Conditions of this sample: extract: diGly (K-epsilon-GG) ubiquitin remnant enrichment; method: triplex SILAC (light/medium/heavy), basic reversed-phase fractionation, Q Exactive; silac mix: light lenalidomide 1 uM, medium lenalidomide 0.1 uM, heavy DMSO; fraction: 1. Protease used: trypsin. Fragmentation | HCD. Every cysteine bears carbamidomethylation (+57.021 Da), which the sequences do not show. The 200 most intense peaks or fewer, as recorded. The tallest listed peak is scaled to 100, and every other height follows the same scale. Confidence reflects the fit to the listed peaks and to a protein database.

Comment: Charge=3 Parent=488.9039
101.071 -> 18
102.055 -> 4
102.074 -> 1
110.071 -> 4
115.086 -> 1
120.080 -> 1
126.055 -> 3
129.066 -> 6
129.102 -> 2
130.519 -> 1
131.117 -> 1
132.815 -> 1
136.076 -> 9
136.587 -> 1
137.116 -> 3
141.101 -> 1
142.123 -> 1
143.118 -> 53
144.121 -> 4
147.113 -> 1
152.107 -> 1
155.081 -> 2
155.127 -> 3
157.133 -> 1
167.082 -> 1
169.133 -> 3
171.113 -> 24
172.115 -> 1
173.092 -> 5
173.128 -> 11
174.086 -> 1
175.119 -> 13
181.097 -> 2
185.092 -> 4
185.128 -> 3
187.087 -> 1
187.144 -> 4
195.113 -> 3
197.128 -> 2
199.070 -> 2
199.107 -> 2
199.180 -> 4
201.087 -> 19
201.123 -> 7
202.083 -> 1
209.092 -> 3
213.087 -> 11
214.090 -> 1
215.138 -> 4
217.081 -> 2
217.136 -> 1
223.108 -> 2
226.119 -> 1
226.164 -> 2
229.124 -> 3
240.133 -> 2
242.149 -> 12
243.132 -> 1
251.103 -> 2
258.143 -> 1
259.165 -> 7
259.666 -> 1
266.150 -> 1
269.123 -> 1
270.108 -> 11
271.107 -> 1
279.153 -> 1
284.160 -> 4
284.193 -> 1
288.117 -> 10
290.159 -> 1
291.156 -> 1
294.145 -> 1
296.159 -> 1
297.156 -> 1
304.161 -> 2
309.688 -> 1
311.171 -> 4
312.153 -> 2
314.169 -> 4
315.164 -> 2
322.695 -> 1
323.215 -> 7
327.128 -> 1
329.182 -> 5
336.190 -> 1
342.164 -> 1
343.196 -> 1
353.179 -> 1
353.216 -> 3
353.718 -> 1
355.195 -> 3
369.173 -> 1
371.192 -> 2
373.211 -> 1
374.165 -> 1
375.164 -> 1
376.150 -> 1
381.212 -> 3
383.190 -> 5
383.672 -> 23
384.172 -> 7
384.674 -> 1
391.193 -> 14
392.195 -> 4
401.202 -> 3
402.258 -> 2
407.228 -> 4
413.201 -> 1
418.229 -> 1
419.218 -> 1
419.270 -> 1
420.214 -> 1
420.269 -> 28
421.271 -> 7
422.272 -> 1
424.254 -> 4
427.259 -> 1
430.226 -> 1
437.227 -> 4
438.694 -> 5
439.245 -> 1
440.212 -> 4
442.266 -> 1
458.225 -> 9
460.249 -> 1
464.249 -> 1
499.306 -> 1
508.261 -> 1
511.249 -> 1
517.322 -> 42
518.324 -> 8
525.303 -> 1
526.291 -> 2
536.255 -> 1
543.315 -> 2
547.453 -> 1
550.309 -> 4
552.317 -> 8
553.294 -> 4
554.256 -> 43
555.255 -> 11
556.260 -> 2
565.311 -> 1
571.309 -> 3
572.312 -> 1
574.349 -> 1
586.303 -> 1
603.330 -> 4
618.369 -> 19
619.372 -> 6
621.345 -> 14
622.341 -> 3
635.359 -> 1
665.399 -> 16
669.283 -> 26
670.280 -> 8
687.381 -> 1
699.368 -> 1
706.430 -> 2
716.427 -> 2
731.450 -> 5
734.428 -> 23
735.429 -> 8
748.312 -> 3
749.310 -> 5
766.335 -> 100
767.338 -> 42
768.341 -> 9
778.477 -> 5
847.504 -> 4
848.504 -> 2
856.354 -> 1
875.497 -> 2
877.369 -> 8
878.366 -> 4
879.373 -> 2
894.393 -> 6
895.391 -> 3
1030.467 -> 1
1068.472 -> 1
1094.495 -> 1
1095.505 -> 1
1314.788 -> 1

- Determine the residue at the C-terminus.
  Arginine (R)

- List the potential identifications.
  GLAESLQPDYSER
Estimated probability: 0.99

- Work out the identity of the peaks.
  - y1, 175.119
- y2, 304.161
- y3, 391.193
- y4, 554.256
- y5, 669.283
- y6, 766.335
- y6^2, 383.672
- y7, 894.393
- b2, 171.113
- b3, 242.149
- b4, 371.192
- b5, 458.225
- b6, 571.309
- b7, 699.368
- y3-17, 374.165
- y6-17, 749.310
- y7-17, 877.369
- y7-18^2, 438.694
- b4-18, 353.179
- b5-18, 440.212
- b6-18, 553.294
- a2, 143.118
- a4, 343.196
- a5, 430.226
- a6, 543.315
- internal LA-28, 157.133
- internal AE-28, 173.092
- internal SL-28, 173.128
- internal PD-28, 185.092
- internal LA, 185.128
- internal ES-18, 199.070
- internal AE, 201.087
- internal SL, 201.123
- internal PD, 213.087
- internal ES, 217.081
- internal YS-28, 223.108
- internal QP, 226.119
- internal YS, 251.103
- internal AES-18, 270.108
- internal AES, 288.117
- internal LAE-18, 296.159
- internal SLQ-18, 311.171
- internal LAE, 314.169
- internal SLQ, 329.182
- internal PDY, 376.150
- internal LAES, 401.202
- imm. Q, 101.071
- imm. E, 102.055
- imm. Y, 136.076
- imm. Q 13C, 102.074
- a2 13C, 144.121
- b2 13C, 172.115
- internal PD 13C, 214.090
- y6^2 13C, 384.172
- y6^2 13C2, 384.674
- y3 13C, 392.195
- y4 13C, 555.255
- y4 13C2, 556.260
- b6 13C, 572.312
- y5 13C, 670.280
- y6 13C, 767.338
- y6 13C2, 768.341
- y7-17 13C, 878.366
- y7-17 13C2, 879.373
- y7 13C, 895.391

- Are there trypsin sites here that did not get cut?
  The peptide contains none.

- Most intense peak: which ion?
  That's y6 at m/z 766.335, in other words the last 6 residues (PDYSER), charge 1+.

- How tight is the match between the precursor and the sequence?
  m/z calculated: 488.9037. Resulting error: +0.4 ppm.